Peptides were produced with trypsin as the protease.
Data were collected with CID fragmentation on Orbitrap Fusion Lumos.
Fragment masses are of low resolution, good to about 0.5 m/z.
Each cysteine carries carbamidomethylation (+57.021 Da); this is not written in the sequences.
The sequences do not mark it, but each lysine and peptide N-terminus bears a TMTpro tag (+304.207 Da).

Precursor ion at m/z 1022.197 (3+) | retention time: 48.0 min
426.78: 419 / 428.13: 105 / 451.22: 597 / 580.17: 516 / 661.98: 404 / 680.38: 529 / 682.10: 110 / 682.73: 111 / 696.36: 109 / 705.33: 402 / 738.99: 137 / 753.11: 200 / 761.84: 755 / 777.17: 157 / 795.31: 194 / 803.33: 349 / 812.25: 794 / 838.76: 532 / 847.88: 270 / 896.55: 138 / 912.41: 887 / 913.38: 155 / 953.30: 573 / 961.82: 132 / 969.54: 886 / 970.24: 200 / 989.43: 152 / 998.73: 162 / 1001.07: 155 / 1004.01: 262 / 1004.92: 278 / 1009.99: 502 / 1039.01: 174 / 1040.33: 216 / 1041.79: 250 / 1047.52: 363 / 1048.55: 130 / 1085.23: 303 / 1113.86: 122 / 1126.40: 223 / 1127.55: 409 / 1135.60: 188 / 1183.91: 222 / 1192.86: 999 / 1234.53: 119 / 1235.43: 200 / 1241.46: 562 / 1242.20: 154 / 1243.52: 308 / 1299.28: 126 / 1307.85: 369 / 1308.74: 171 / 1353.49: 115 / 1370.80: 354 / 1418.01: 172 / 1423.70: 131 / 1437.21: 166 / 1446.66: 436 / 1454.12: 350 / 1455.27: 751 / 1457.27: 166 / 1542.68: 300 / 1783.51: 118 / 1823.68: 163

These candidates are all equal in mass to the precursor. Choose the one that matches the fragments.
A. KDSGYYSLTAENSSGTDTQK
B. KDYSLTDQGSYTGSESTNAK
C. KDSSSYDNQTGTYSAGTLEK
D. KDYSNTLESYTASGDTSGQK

KDSGYYSLTAENSSGTDTQK, candidate A. Counting the matched b and y ions gives 25 for A, 6 for B, 11 for C and 5 for D.

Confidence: 99%
Fragment annotation: y1 = 451.22, y3 = 680.38, y4 = 795.31, y5 = 896.55, y7 = 1040.33, y8 = 1127.55, y9 = 1241.46, y10 = 1370.80, y12 = 1542.68, b2++ = 426.78, b5++ = 580.17, b6++ = 661.98, b7++ = 705.33, b8++ = 761.84, b9++ = 812.25, b10++ = 847.88, b11 = 1823.68, b11++ = 912.41, b12++ = 969.54, b15++ = 1085.23, b16++ = 1135.60, b17++ = 1192.86, b18++ = 1243.52, b19++ = 1307.85, b13-H2O++ = 1004.01, b14-H2O++ = 1047.52, b18-H2O++ = 1234.53, y6 or y15++ = 953.30